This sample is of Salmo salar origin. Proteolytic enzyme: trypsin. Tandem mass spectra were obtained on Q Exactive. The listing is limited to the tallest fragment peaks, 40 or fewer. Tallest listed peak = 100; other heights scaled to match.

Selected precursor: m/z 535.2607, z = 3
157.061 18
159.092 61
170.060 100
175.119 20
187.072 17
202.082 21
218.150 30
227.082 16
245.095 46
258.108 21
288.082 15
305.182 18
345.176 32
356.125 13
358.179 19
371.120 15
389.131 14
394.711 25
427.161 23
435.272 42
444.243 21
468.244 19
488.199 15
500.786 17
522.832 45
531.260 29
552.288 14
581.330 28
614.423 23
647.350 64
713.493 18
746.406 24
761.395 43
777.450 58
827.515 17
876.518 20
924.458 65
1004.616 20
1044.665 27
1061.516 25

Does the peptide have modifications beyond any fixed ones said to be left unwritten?
No.

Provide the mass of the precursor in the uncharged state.
That works out to 1602.760 Da: (m/z − 1.00728) × 3.

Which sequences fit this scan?
1) WGEAVHYNPDFIR	99%

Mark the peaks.
159.092 [imm(W)]; 175.119 [y1]; 258.108 [internal-GEA]; 435.272 [y3]; 531.260 [y8 2+]; 647.350 [y5]; 761.395 [y6]; 924.458 [y7]; 1061.516 [y8]

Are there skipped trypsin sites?
None present.

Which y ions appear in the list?
y1, y3, y5, y6, y7 and y8.

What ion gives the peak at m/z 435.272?
The signal at m/z 435.272 corresponds to y3, namely the last 3 residues (FIR), charge 1+.